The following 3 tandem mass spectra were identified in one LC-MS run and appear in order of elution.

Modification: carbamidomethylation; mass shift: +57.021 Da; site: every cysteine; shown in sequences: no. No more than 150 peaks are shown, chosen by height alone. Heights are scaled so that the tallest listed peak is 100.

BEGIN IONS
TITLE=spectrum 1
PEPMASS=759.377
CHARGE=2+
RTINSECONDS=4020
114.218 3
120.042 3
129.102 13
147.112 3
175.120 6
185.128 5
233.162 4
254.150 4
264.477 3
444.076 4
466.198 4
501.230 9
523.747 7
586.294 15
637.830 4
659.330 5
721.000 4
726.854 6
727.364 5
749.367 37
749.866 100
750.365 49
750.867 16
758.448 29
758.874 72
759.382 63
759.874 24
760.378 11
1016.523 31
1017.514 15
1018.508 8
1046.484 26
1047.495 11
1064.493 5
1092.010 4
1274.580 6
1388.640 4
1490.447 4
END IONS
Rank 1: KNEEPSFVPGQER isolated at M+1, probability 90%
Protein's organism: Saccharomyces cerevisiae
Order taken from the database: P5-V8, P9-E12
Assignments: y1 175.120, internal-VPG 254.150, b4 501.230, y5 586.294, p-H2O++ 749.866, p-H2O++ isotope 750.365, p-H2O++ 2nd isotope 750.867, p++ 758.874, p++ isotope 759.382, y9 1016.523, y11 1274.580, y12 1388.640

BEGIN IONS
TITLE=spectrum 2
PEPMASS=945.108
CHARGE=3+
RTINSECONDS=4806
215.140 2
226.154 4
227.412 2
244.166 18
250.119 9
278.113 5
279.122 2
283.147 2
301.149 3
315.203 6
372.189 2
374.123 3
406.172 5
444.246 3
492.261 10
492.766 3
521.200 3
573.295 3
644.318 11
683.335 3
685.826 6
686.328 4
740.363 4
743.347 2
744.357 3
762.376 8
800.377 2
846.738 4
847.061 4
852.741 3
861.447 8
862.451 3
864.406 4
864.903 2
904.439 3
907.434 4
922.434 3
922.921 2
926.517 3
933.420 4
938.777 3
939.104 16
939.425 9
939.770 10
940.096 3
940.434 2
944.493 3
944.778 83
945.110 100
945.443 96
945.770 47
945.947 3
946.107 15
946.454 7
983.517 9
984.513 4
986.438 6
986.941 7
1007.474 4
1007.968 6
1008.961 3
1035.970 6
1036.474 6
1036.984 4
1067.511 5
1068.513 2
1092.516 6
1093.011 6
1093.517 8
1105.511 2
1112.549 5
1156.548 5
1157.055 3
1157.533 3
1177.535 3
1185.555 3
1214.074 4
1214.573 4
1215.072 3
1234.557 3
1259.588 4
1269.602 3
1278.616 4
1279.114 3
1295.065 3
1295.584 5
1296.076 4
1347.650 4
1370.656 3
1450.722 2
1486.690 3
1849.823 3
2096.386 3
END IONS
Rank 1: NYQDKLVEDEIDEEEGPQKEEAPK isolated at M+1, probability 99%
Protein's organism: Saccharomyces cerevisiae
Order taken from the database: N1-Y2, E8-D9, G16-K19, P23-K24
Assignments: y2-H2O 226.154, y2 244.166, a2 250.119, b2 278.113, y3 315.203, internal-QDK 372.189, internal-EDE 374.123, b3 406.172, y4 444.246, y9++ 492.261, y9++ isotope 492.766, b4 521.200, y5 573.295, internal-PQKEEA 683.335, y12++ 685.826, y12++ isotope 686.328, y13++ 743.347, b6 762.376, b7 861.447, b7 isotope 862.451, y15++ 864.406, y15++ isotope 864.903, p-H2O+++ 938.777, p-NH3+++ 939.104, p+++ 944.778, p+++ isotope 945.110, p+++ 2nd isotope 945.443, p+++ 3rd isotope 945.770, y9 983.517, y9 isotope 984.513, y17++ 986.438, y17++ isotope 986.941, y18++ 1035.970, y18++ isotope 1036.474, y18++ 2nd isotope 1036.984, y19++ 1092.516, y19++ isotope 1093.011, y19++ 2nd isotope 1093.517, b9 1105.511, y10 1112.549, y20++ 1156.548, y20++ isotope 1157.055, y21++ 1214.074, y21++ isotope 1214.573, y21++ 2nd isotope 1215.072, b10 1234.557, y22-NH3++ 1269.602, b22++ 1295.065, b11 1347.650, y12 1370.656, b15 1849.823

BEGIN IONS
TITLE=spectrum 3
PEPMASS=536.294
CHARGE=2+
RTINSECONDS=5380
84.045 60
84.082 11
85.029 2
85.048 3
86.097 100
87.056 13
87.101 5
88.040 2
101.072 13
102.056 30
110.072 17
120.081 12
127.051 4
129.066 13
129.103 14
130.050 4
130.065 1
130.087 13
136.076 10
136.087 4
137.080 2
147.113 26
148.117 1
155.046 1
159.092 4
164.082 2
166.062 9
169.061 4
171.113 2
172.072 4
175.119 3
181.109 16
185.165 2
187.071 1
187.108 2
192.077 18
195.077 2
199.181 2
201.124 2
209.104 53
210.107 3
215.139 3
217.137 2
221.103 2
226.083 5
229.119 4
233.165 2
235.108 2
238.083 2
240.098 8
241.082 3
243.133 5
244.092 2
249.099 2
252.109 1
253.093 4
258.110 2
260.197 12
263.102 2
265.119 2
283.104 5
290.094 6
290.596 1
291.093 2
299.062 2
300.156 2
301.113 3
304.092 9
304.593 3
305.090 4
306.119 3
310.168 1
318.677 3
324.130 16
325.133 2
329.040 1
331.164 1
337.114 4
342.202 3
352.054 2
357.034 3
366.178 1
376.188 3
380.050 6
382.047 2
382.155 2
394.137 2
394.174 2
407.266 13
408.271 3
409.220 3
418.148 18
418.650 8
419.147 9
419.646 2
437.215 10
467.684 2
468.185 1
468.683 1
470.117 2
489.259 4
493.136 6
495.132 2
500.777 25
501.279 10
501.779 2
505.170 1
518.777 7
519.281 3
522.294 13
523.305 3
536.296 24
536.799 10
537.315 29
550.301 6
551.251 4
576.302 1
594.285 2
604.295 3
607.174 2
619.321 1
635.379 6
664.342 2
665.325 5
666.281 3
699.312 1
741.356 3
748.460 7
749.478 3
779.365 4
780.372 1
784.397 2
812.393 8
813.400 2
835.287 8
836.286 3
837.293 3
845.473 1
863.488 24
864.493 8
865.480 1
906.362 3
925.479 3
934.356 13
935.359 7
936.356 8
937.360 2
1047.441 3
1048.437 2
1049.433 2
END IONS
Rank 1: AHDLLN(+0.98)FIK, probability 99%
Protein's organism: Saccharomyces cerevisiae
Order taken from the database: none
Assignments: imm. K-NH3 84.082, imm. L/I 86.097, imm. L/I isotope 87.101, imm. D 88.040, imm. H 110.072, imm. F 120.081, y1-H2O 129.103, y1-NH3 130.087, y1 147.113, y1 isotope 148.117, a2 181.109, internal-DL-CO 201.124, b2 209.104, b2 isotope 210.107, internal-DL 229.119, internal-N(+0.98)F-CO 235.108, internal-HD 253.093, y2 260.197, internal-N(+0.98)F 263.102, b3-H2O 306.119, b3 324.130, b3 isotope 325.133, internal-DLL 342.202, internal-HDL 366.178, internal-LN(+0.98)F 376.188, y3 407.266, y3 isotope 408.271, a4 409.220, b4 437.215, y8++ 500.777, y8++ isotope 501.279, y8++ 2nd isotope 501.779, y4 522.294, p++ 536.296, p++ isotope 536.799, b5 550.301, y5 635.379, b6 665.325, y6 748.460, a7 784.397, b7 812.393, b7 isotope 813.400, y7-H2O 845.473, y7 863.488, y7 isotope 864.493, b8 925.479

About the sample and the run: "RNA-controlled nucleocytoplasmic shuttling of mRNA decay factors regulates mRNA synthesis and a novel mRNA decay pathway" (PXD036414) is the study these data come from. Origin (species): Saccharomyces cerevisiae. FLAG-tagged Xrn1 interactome affinity purified from yeast, separated by SDS-PAGE, in-gel trypsin digestion, LC-MS/MS on Q Exactive. Sample conditions: treatment: anti-FLAG pull-down (bait Xrn1-FLAG); extract: SDS-PAGE in-gel tryptic digest. Protein digestion was performed with trypsin. The measurements used Q Exactive as the mass spectrometer and HCD for fragmentation.